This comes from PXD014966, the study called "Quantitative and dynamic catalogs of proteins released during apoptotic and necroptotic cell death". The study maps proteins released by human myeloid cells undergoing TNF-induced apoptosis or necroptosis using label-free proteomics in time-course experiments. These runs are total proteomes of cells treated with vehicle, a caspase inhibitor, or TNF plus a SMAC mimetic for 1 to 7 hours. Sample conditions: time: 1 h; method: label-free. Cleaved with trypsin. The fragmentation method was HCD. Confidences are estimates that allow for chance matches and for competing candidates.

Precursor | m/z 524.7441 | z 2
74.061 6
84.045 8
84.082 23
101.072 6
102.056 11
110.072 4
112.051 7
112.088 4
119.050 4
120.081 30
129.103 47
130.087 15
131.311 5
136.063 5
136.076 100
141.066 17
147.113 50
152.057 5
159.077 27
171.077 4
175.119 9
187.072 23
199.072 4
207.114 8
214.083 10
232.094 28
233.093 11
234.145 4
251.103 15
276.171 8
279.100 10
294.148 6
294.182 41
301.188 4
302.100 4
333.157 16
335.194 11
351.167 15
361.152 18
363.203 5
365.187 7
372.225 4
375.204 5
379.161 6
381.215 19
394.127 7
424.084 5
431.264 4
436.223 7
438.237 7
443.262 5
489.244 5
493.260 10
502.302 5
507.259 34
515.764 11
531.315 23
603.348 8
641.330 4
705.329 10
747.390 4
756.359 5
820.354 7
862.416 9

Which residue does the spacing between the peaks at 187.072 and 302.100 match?
Between the peaks lies a gap of 115.028, matching aspartate (D), for which the residue mass is 115.027.

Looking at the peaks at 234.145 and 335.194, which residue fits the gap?
With a residue mass of 101.048, threonine (T) matches the gap of 101.049.

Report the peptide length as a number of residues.
A total of 10 residues.

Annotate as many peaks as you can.
y1: 147.113
y2: 234.145
y3: 335.194
y5: 531.315
y7: 747.390
y8: 862.416
b2: 187.072
b3: 302.100
y1-18: 129.103
y1-17: 130.087
a2: 159.077
imm(T): 74.061
imm(E-18): 84.045
imm(K-17): 84.082
imm(E): 102.056

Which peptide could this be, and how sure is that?
GEDSEPVTSK (99%)

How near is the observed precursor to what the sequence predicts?
By calculation the m/z is 524.7433, which means an error of +1.5 ppm.

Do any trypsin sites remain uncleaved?
There are none.

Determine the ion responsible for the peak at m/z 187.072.
It is b2 at m/z 187.072: the first 2 residues (GE), charge 1+.

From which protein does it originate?
Protein enabled homolog (ENAH, Q8N8S7), residues 474 to 483.